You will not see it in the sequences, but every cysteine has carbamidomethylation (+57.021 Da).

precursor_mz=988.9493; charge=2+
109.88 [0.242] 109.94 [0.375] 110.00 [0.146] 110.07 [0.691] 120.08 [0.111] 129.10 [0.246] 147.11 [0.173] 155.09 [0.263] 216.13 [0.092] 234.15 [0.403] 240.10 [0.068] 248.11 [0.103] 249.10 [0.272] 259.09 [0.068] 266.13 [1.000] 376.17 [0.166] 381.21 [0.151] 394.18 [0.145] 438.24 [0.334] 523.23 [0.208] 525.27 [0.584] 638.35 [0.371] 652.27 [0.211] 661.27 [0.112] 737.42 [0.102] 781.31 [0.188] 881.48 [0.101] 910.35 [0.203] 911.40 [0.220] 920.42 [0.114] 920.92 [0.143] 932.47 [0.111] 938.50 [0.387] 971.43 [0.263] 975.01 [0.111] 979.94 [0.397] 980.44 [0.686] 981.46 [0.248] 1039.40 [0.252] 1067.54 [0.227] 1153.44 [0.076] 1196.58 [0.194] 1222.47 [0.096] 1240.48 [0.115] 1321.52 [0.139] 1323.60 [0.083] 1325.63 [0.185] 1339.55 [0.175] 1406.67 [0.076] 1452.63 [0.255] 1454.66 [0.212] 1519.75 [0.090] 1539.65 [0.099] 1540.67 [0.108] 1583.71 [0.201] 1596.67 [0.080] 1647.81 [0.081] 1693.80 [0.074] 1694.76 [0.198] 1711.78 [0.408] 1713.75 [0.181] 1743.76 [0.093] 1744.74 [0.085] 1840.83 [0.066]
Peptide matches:
1) HQQEEEEEGGSVLSGFSK - 99%
PTMs: none
Matched intensity: 80%
Backbone bonds with an ion: 17 of 17
Neutral mass: 1975.884 Da
Peak labels:
- y(1), 147.11
- y(2), 234.15
- y(3), 381.21
- y(4), 438.24
- y(5), 525.27
- y(6), 638.35
- y(7), 737.42
- y(9), 881.48
- y(10), 938.50
- y(11), 1067.54
- y(12), 1196.58
- y(13), 1325.63
- y(14), 1454.66
- y(15), 1583.71
- y(16), 1711.78
- y(17)^2, 920.42
- b(2), 266.13
- b(3), 394.18
- b(4), 523.23
- b(5), 652.27
- b(6), 781.31
- b(7), 910.35
- b(8), 1039.40
- b(10), 1153.44
- b(11), 1240.48
- b(12), 1339.55
- b(13), 1452.63
- b(14), 1539.65
- b(15), 1596.67
- b(16), 1743.76
- y(1)-H2O, 129.10
- y(2)-H2O, 216.13
- y(16)-NH3, 1694.76
- y(17)-H2O^2, 911.40
- b(2)-H2O, 248.11
- b(2)-NH3, 249.10
- b(3)-H2O, 376.17
- b(11)-H2O, 1222.47
- b(12)-H2O, 1321.52
- b(12)-H2O^2, 661.27
- precursor-H2O^2, 979.94
- precursor-NH3^2, 980.44
- int(EE), 259.09
- immonium H, 110.07
- immonium F, 120.08
- y(17)^2 M+1, 920.92

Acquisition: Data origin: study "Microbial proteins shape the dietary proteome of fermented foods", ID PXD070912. Recorded for this sample: material: tempeh; extract: SDS lysate, S-Trap tryptic peptides. Proteins were proteolysed with trypsin. MS instrument: Orbitrap Exploris 480 | fragmentation: HCD.